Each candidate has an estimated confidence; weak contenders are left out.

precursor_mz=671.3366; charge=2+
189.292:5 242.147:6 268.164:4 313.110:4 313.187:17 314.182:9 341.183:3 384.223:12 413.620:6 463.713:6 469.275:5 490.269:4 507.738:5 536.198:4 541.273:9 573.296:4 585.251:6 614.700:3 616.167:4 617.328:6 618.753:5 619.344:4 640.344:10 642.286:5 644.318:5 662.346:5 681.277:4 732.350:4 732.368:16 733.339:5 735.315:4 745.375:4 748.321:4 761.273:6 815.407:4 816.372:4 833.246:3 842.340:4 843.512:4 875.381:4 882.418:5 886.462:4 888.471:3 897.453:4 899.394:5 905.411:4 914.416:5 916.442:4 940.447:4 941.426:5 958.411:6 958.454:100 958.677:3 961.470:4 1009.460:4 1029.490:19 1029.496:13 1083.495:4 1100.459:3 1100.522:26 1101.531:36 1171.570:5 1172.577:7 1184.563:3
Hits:
#1 (cam)-LAAAPEDTVQNR	85%
#2 anything else	15%
Calculated monoisotopic mass: 1340.6684 Da
Precursor error: -7.3 ppm
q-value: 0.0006
Protein match: WD repeat-containing protein 62 (Wdr62, Q3U3T8)
Protein positions: 48-59
Protein's organism: Mus musculus
Residues whose order the peaks leave open: P5-E6, T8-R12
Peaks accounted for: 958.454 is y8; 1100.522 is y10; 313.187 is b3; 732.368 is y6; 1029.496 is y9; 384.223 is b4; 1172.577 is y11 isotope; 242.147 is b2; 617.328 is y5; 941.426 is y8-NH3; 662.346 is precursor-H2O(2+); 1171.570 is y11; 1083.495 is y10-NH3; 940.447 is y8-H2O

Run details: The sample was taken from Mus musculus. Sample details: method: nanoLC-MS/MS, timsTOF Pro. Digestion enzyme: trypsin.